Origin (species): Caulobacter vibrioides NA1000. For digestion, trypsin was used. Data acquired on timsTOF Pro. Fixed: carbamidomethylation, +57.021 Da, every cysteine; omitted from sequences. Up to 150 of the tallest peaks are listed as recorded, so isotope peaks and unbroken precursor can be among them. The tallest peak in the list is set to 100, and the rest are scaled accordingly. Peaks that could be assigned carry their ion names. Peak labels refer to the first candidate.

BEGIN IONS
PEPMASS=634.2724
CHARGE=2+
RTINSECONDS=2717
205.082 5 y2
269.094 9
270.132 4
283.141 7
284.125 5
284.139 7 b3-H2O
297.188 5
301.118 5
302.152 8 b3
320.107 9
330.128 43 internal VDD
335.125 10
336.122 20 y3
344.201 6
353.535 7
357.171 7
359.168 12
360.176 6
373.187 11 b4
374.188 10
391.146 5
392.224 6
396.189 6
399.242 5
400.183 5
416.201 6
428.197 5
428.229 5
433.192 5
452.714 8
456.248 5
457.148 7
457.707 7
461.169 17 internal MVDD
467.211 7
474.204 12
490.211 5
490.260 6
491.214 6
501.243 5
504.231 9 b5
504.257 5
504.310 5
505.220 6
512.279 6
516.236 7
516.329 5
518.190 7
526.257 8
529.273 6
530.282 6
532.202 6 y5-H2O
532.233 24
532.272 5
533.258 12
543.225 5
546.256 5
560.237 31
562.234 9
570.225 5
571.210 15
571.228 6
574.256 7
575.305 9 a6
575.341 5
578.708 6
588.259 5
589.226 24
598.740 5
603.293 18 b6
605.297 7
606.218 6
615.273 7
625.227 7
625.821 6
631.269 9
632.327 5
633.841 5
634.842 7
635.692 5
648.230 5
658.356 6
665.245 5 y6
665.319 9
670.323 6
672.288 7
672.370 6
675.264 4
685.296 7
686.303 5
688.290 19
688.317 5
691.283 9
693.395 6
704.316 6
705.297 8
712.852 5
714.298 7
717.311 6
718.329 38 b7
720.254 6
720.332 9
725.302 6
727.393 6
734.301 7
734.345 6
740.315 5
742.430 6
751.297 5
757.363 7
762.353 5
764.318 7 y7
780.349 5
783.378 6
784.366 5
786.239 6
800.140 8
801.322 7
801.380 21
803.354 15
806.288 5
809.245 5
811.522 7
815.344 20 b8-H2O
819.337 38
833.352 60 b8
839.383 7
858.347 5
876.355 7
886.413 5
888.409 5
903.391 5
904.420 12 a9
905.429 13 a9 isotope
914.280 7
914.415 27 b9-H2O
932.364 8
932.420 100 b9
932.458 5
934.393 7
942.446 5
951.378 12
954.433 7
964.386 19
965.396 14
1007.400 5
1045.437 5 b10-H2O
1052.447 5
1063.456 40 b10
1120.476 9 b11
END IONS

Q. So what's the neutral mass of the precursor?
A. The calculation (m/z − 1.00728) × 2 returns 1266.530 Da.

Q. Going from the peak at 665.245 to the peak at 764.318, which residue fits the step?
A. Subtraction gives 99.073, which matches the residue mass of valine (V) (99.068).

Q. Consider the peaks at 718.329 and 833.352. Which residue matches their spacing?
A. Subtraction gives 115.023, which matches the residue mass of aspartate (D) (115.027).

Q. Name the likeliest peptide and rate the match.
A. MIGAMVDDVMGE, probability 99%

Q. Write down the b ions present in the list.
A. b3, b4, b5, b6, b7, b8, b9, b10 and b11.

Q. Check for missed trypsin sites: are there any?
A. There are none.

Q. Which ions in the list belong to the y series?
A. y2, y3, y6 and y7.

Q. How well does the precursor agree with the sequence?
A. A theoretical m/z of 634.2720 puts the error at +0.6 ppm.